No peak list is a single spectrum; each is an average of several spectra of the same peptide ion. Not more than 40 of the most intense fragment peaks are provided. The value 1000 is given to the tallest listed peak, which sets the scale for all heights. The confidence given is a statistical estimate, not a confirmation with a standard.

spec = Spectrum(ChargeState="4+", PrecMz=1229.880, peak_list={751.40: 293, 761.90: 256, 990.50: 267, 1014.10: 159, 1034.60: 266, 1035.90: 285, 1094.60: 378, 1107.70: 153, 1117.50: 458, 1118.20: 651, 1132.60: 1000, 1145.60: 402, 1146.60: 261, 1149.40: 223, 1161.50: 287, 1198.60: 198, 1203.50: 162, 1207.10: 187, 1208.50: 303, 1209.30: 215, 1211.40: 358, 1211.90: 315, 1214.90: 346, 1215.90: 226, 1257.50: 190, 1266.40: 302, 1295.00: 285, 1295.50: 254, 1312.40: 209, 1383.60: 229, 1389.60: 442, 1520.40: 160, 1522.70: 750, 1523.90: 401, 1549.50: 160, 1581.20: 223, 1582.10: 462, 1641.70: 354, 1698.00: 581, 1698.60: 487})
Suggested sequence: ETIELAEQVNHTEVHLVGAYPVTPINIAIELPEFDPSVYNDAIR [0.90]
Chemical formula: C222H343N55O71 | Calculated monoisotopic mass: 4915.4920 Da | Backbone bonds with an ion: 10 of 43 | Residues whose order the peaks leave open: E1-A19, P21-T23, P24-I27, I29-E30, P32-F34, P36-V38, Y39-R44
Peak identities: 751.40: y(6); 761.90: y(13)++; 990.50: b(27)+++; 1014.10: b(28)+++; 1034.60: y(9); 1035.90: b(19)++; 1094.60: b(30)+++; 1117.50: b(20)++; 1132.60: b(31)+++ or y(10)-NH3; 1149.40: y(10); 1207.10: b(22)-NH3++ or b(22)-H2O++; 1257.50: b(23)-H2O++ or b(23)-NH3++; 1266.40: b(23)++; 1389.60: b(38)+++; 1520.40: b(28)++ or b(41)+++; 1522.70: y(13); 1641.70: b(30)++; 1698.00: b(31)++

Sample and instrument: Sample source (organism): Escherichia coli. Fragmentation was carried out by CID. Fragment m/z values are accurate only to about 0.5.